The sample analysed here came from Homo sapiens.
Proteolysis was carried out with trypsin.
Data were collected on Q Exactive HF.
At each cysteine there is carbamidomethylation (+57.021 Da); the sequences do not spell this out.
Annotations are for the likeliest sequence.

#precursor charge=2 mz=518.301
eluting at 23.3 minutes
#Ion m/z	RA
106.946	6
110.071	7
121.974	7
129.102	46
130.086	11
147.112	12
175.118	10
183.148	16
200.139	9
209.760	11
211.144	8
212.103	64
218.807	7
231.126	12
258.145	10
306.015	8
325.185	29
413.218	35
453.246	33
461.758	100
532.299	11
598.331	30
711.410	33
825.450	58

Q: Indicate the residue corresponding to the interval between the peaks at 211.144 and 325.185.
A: The residue matching the gap of 114.041 is asparagine (N), residue mass 114.043.

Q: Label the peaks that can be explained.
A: 147.11 y(1) +K; 413.22 y(3) +HE; 598.33 y(5) +GK; 711.41 y(6) +L; 825.45 y(7) +N; 461.76 y(8)^2 +P; 211.14 b(2) +LP; 325.19 b(3) +N; 129.10 y(1)-18; 130.09 y(1)-17; 258.15 y(2)-18; 453.25 y(8)-17^2; 183.15 a(2); 212.10 int. PN; 110.07 immonium H

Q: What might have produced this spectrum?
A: LPNLGKHEK, secure

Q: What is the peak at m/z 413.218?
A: At m/z 413.218: y(3), corresponding to the last 3 residues (HEK), charge 1+.

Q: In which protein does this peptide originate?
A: Creatine kinase B-type (CKB, P12277), residues 299 to 307.